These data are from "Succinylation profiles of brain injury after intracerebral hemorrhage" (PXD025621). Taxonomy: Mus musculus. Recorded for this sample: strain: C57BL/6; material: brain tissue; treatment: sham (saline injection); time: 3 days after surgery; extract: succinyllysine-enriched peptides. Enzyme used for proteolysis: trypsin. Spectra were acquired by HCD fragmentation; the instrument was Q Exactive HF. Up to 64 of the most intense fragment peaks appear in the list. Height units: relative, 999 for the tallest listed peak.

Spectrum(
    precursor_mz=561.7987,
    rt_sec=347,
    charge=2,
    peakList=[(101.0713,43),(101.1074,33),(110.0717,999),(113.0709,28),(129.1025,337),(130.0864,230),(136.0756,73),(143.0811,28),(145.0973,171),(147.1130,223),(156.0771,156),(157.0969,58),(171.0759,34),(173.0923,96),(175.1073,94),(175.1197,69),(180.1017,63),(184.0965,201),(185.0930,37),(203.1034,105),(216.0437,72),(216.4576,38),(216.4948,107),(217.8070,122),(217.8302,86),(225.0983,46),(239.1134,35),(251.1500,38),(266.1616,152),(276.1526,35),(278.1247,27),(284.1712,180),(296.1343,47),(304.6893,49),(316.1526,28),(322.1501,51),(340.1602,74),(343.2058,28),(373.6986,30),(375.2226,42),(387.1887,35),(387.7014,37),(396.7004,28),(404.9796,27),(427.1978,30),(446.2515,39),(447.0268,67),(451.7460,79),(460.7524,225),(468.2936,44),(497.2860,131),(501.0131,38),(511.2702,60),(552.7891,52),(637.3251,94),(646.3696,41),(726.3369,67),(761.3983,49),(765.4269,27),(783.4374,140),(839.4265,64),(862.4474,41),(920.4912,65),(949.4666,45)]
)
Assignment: TTHSK[Succinyl]AIHK
Match confidence: high, 90%
Formula: C48H79N15O16
Monoisotopic mass: 1121.5829 Da
Explained intensity: 60%
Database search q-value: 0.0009
Source protein: 4-aminobutyrate aminotransferase, mitochondrial (Abat, P61922)
Neutral mass: 1121.583 Da
Termini: one end was not made by the enzyme
Interpreted peaks: {"101.1074": "Imm-K", "110.0717": "Imm-H", "129.1025": "y1-18", "130.0864": "y1-17", "147.1130": "y1", "175.1073": "a2", "185.0930": "b2-18", "203.1034": "b2", "225.0983": "internal HS", "239.1134": "internal TH", "251.1500": "internal IH", "266.1616": "y2-18", "284.1712": "y2", "316.1526": "internal SK[Succinyl]", "322.1501": "b3-18", "340.1602": "b3", "387.1887": "internal SK[Succinyl]A", "427.1978": "b4", "451.7460": "y7-18^2", "460.7524": "y7^2", "468.2936": "y4", "511.2702": "y8^2", "552.7891": "precursor-18^2", "726.3369": "b6", "765.4269": "y6-18", "783.4374": "y6", "839.4265": "b7", "920.4912": "y7"}